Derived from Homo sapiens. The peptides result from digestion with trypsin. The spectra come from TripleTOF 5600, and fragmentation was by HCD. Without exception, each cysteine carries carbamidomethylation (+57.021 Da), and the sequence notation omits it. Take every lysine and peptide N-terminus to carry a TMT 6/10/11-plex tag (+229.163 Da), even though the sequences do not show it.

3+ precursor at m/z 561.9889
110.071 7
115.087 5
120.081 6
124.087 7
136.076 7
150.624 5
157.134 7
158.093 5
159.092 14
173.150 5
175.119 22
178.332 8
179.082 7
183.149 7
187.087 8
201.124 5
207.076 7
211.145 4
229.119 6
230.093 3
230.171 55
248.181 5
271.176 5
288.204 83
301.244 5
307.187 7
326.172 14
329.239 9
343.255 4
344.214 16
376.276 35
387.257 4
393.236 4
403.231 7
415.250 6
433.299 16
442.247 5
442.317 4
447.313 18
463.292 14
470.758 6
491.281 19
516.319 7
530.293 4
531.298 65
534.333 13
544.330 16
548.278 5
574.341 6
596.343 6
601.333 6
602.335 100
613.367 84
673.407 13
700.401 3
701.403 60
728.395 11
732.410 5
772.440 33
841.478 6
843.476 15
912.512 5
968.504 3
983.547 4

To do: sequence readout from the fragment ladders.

The precursor appears at m/z 561.9889 with charge 3+; its neutral mass is 1682.945 Da.

Reading the y ions from the C-terminus, with water plus a proton (19.018) as the start:
y1 175.119: +156.101 = R
y2 288.204: +113.085 = L/I
y3 403.231: +115.027 = D
y4 516.319: +113.088 = L/I
y5 613.367: +97.048 = P
y6 728.395: +115.028 = D
y7 841.478: +113.083 = L/I
y8 912.512: +71.034 = A
y9 983.547: +71.035 = A
Between the last y ion and the whole peptide (MH+): 700.41 = a gap that this step does not resolve

From a start of one proton (1.007), the b ions read from the N-terminal end:
b1 329.239: +328.232 = V with the terminal +229.16
b3 531.298: +202.059 = a gap consistent with A + M, or D + S
b4 602.335: +71.037 = A
b5 701.403: +99.068 = V
b6 772.440: +71.037 = A
b7 843.476: +71.036 = A

These steps get as far as V<gap 202.059>AVAALDPLDLR, leaving the gaps open. Mass does not tell L from I, so L stands for either.

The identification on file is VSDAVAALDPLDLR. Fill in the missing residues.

202.059: SD, 202.059 by calculation
The peptide's calculated mass is 1682.941 Da.

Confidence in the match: very strong
Labelled peaks: y1 175.12, y2 288.20, y3 403.23, y4 516.32, y5 613.37, y5++ 307.19, y6 728.40, y7 841.48, y8 912.51, y9 983.55, b1 329.24, b3 531.30, b4 602.34, b5 701.40, b6 772.44, b7 843.48, y1-NH3 158.09, y2-NH3 271.18, y5-NH3 596.34, a1 301.24, a4 574.34, a5 673.41, internal-PL-CO 183.15, internal-LD-CO 201.12, internal-PL 211.15, internal-LD 229.12, internal-LDP 326.17, intact tag 230.17